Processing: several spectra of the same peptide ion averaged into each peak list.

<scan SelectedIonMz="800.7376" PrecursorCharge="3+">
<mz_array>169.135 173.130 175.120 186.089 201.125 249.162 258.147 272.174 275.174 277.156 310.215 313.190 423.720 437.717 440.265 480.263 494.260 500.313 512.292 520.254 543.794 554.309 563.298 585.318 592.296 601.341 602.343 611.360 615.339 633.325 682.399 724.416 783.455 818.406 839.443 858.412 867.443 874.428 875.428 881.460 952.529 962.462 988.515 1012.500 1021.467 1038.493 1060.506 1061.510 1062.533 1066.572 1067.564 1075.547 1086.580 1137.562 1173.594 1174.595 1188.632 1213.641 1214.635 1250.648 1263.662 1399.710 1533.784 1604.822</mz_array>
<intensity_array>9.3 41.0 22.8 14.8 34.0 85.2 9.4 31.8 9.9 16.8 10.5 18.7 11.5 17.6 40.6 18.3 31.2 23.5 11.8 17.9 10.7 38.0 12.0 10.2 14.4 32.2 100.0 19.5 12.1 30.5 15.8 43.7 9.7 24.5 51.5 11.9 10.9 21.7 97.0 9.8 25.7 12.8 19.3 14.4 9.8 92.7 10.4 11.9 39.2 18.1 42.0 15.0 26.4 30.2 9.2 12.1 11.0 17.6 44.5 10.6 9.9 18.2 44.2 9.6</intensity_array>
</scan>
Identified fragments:
175.120	y1
186.089	internal NA
249.162	a2
277.156	b2
310.215	internal IPV
520.254	internal PVEGH
633.325	y5
818.406	y7
839.443	a8
867.443	b8
875.428	y8
1021.467	y9-NH3
1038.493	y9
1062.533	y19²⁺
1137.562	y10
1250.648	y11
1263.662	b11
1533.784	y13
1604.822	y14
First choice: YIPVEGHAPWLVYGNASELER 0.99
Elemental formula: C111H162N28O32
Calculated monoisotopic mass: 2399.1910 Da
Explained intensity: 39%
Residues whose order the peaks leave open: Y1-I2, P3-H7, P9-W10, N15-A16, S17-E20

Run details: Sample species: Escherichia coli. For these spectra the fragmentation method was HCD.